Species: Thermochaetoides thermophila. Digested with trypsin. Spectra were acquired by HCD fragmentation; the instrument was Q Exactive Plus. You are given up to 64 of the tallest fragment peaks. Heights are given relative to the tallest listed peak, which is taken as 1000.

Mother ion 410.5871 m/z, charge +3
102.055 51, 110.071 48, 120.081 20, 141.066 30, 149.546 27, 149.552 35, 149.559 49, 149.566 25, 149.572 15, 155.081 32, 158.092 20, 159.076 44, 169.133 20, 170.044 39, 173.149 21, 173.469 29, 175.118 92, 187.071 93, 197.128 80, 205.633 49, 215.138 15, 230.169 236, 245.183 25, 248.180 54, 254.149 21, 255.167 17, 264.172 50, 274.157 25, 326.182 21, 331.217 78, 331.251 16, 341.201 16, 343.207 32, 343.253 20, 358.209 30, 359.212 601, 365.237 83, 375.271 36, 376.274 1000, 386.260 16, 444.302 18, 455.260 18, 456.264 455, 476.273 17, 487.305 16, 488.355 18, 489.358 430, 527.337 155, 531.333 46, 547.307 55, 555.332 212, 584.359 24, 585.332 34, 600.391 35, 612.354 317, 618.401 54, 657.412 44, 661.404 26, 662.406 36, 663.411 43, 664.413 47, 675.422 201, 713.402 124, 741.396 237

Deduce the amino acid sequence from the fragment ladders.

Precursor m/z = 410.5871, charge = 3+, neutral mass = 1228.739 Da.

y ladder, read from the C-terminal end, beginning with water plus a proton (19.018):
y1 376.274: +357.256 = K(+229.16)
y2 489.358: +113.084 = L/I
y3 618.401: +129.043 = E
y4 675.422: +57.021 = G
Mass difference, last y ion to MH+: 554.32 = a gap of unknown composition

b ladder (N-terminus first), start = proton (1.007):
b1 359.212: +358.205 = E with the terminal +229.16
b2 456.264: +97.052 = P
b3 555.332: +99.068 = V
b4 612.354: +57.022 = G
b5 741.396: +129.042 = E
MH+ less water exceeds the last b ion by 470.34, corresponding to tentatively K(+229.16) + L/I, order unknown

For the matched peptide, (tmt)-EPVGEIK(tmt), the calculated mass is 1228.743 Da. Telling L from I takes more than these masses.

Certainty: 0.99
Peak assignments:
102.055	immonium E
159.076	int(GE-CO)
169.133	int(PV-CO)
187.071	int(GE)
197.128	int(PV)
230.169	cleaved tag
245.183	y2++
254.149	int(PVG)
331.217	a1
359.212	b1
376.274	y1
456.264	b2
489.358	y2
527.337	a3
555.332	b3
584.359	a4
600.391	y3-H2O
612.354	b4
618.401	y3
657.412	y4-H2O
675.422	y4
713.402	a5
741.396	b5